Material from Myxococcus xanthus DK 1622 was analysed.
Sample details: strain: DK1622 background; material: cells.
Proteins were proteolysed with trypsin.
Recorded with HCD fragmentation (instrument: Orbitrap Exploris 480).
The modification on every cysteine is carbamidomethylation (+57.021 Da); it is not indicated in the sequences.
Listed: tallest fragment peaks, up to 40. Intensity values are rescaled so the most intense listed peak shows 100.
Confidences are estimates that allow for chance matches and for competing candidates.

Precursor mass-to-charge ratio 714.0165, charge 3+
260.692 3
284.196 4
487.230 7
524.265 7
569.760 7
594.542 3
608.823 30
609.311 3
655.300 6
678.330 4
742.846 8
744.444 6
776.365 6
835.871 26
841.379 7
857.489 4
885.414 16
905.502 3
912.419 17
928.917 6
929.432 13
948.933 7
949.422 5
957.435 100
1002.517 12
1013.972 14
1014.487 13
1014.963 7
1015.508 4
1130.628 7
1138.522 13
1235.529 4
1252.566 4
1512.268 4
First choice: LLGSVGEPINPEAWMWYR + a sodium ion in place of a proton (+21.982 Da) (site open)
Match probability: 90%
Source protein: Acetyl-coenzyme A synthetase (acsA, Q1D984); Position in protein: 395-412; Taxon: Myxococcus xanthus
Peaks accounted for:
260.692 3 ?
284.196 4 b3
487.230 7 ?
524.265 7 y3
569.760 7 y8^2
594.542 3 ?
608.823 30 ?
609.311 3 ?
655.300 6 y4
678.330 4 b7
742.846 8 ?
744.444 6 ?
776.365 6 ?
835.871 26 y13^2
841.379 7 y5
857.489 4 ?
885.414 16 y14^2
905.502 3 ?
912.419 17 y6
928.917 6 y15^2
929.432 13 ?
948.933 7 y16-NH3^2
949.422 5 ?
957.435 100 y16^2
1002.517 12 b10
1013.972 14 y17^2
1014.487 13 ?
1014.963 7 ?
1015.508 4 ?
1130.628 7 ?
1138.522 13 y8
1235.529 4 y9-NH3
1252.566 4 y9
1512.268 4 ?